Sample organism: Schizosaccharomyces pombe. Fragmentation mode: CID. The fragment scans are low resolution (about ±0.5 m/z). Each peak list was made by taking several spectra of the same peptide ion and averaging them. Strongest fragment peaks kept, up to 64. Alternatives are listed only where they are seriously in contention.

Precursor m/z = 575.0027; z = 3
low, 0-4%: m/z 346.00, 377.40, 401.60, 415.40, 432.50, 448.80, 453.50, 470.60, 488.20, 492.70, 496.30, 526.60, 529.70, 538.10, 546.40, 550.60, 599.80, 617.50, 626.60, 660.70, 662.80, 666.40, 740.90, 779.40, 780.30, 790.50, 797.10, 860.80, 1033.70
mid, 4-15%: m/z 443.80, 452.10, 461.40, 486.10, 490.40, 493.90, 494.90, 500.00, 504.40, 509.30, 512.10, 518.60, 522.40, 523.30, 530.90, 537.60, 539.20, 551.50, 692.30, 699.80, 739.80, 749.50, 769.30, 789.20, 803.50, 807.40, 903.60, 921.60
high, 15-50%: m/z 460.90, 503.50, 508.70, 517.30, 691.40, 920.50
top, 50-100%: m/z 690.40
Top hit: LIHASLNNGILSIVMK
Assignment confidence: very high, 99%
Other contenders: -
Elemental formula: C77H135N21O21S | Cleavages seen: 6 of 15 | From protein: Heat shock protein homolog C338.06c (SPCC338.06c, O74984) | Species: Schizosaccharomyces pombe | Residues the ladder does not order: H3-S5, L6-N7, N8-G9, L11-S12, I13-K16
Identified fragments:
* 452.10 = b9-H2O++ or b9-NH3++
* 460.90 = b9++
* 490.40 = y4
* 500.00 = y14+++
* 508.70 = b10-H2O++ or b10-NH3++
* 517.30 = b10++
* 522.40 = b5
* 690.40 = y6
* 691.40 = y6 isotope
* 749.50 = b7
* 803.50 = y7
* 920.50 = b9
* 921.60 = b9 isotope
* 1033.70 = b10